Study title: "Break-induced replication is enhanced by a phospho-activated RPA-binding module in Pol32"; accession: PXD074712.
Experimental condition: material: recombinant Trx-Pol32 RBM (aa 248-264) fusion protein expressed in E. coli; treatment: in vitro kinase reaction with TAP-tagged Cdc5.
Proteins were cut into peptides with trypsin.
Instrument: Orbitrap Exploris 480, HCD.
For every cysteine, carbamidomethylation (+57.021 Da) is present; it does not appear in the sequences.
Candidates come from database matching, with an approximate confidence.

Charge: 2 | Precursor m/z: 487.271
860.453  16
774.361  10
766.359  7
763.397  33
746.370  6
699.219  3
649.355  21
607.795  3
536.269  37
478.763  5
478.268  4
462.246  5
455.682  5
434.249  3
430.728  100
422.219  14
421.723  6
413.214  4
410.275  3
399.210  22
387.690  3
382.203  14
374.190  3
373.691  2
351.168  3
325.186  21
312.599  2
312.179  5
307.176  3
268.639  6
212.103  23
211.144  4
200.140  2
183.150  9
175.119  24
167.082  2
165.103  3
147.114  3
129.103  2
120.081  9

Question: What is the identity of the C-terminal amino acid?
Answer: Arginine, symbol R.

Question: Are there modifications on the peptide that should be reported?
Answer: None.

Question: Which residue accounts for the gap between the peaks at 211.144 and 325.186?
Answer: The gap amounts to 114.042; the matching residue is asparagine (N) at residue mass 114.043.

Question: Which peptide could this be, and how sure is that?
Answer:
1. LPNLHSHR (0.99)

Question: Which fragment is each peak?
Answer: 175.119 -> y1+ +R, 312.179 -> y2+ +H, 399.210 -> y3+ +S, 536.269 -> y4+ +H, 268.639 -> y4++, 649.355 -> y5+ +L, 763.397 -> y6+ +N, 382.203 -> y6++, 860.453 -> y7+ +P, 430.728 -> y7++, 211.144 -> b2+ +LP, 325.186 -> b3+ +N, 746.370 -> y6-NH3+, 373.691 -> y6-NH3++, 421.723 -> y7-H2O++, 422.219 -> y7-NH3++, 307.176 -> b3-H2O+, 183.150 -> a2+, 478.268 -> precursor-H2O++, 212.103 -> internal-PN, 462.246 -> internal-PNLH

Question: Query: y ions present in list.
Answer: y1, y2, y3, y4, y5, y6 and y7.